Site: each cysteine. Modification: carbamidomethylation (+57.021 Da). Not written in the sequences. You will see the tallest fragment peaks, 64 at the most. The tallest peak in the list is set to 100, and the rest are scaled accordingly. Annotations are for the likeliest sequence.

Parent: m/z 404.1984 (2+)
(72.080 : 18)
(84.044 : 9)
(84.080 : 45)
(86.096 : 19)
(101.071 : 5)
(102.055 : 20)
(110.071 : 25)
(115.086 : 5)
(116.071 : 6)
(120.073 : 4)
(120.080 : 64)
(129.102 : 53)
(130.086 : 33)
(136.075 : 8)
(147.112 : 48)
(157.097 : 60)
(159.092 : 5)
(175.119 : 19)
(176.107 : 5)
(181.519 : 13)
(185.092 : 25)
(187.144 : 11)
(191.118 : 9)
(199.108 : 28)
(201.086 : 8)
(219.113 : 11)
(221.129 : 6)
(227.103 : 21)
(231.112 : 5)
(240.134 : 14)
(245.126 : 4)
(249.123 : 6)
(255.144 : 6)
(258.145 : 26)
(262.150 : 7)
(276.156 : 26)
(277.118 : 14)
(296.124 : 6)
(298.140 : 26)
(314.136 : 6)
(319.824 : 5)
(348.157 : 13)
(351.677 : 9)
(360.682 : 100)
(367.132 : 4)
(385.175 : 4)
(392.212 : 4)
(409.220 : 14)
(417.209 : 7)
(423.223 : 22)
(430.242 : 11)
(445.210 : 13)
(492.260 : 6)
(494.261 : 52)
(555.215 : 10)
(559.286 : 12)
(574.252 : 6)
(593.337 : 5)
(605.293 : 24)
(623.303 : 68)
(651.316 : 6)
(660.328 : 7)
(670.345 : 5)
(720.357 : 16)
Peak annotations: y1 +K at 147.112 | y2 +E at 276.156 | y3 +F at 423.223 | y4 +A at 494.261 | y5 +E at 623.303 | y6 +P at 720.357 | y6++ at 360.682 | b2 +SP at 185.092 | b3 +E at 314.136 | b4 +A at 385.175 | y1-H2O at 129.102 | y1-NH3 at 130.086 | y2-H2O at 258.145 | y5-H2O at 605.293 | y6-H2O++ at 351.677 | b3-H2O at 296.124 | a2 at 157.097 | int. AF-CO at 191.118 | int. PE-CO at 199.108 | int. EA at 201.086 | int. AF at 219.113 | int. PE at 227.103 | int. FE-CO at 249.123 | int. FE at 277.118 | int. PEA at 298.140 | int. EAF at 348.157 | int. PEAF at 445.210 | int. PEAFE at 574.252 | Imm-E-H2O at 84.044 | Imm-K-NH3 at 84.080 | Imm-E at 102.055 | Imm-F at 120.080
Shortlist:
- SPEAFEK: 99%
PTMs: none
Elemental formula: C36H54N8O13
Explained intensity: 76%
Backbone bonds with an ion: 6 of 6
Measured neutral mass: 806.382 Da
Residues the ladder does not order: none

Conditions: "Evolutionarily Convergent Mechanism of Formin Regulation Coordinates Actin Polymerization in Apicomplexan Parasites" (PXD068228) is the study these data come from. The material is from Toxoplasma gondii ME49. Conditions of this sample: strain: ME49; extract: in-gel tryptic digest. The protein sample was treated with trypsin for digestion. Which instrument? Orbitrap Eclipse.